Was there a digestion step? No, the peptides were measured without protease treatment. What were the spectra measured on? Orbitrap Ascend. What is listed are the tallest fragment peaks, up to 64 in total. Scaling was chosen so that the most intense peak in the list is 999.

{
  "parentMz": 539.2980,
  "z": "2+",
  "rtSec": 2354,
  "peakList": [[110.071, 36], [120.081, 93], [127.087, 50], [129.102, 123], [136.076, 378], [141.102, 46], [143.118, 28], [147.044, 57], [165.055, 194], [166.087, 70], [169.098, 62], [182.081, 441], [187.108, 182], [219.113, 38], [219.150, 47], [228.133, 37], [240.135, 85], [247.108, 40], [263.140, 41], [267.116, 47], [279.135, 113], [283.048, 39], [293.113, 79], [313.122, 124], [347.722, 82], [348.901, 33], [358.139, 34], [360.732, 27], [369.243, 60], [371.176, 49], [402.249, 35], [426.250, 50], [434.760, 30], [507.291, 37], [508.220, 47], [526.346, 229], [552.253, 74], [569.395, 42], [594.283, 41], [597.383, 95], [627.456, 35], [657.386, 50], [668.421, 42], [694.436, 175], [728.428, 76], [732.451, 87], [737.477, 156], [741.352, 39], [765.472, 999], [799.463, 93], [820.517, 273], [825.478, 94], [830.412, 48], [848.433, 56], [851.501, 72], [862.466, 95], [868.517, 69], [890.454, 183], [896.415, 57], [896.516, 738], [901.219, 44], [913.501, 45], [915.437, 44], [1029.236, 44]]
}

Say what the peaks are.
182.081 (y1) | 313.122 (y2) | 552.253 (y5) | 526.346 (b4) | 694.436 (b6) | 347.722 (b6²⁺) | 765.472 (b7) | 896.516 (b8) | 737.477 (a7) | 868.517 (a8) | 141.102 (PA-CO internal) | 169.098 (PA internal) | 240.135 (PAA internal) | 371.176 (PAAM internal) | 136.076 (immonium Y)

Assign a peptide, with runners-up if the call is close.
  RKLQPAAMY | near certain

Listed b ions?
b4, b6, b7 and b8.

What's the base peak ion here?
m/z 765.472 is due to b7, that is, the first 7 residues (RKLQPAA), charge 1+.

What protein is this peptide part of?
Interleukin-7 receptor subunit alpha (IL7R, P16871), residues 193 to 201.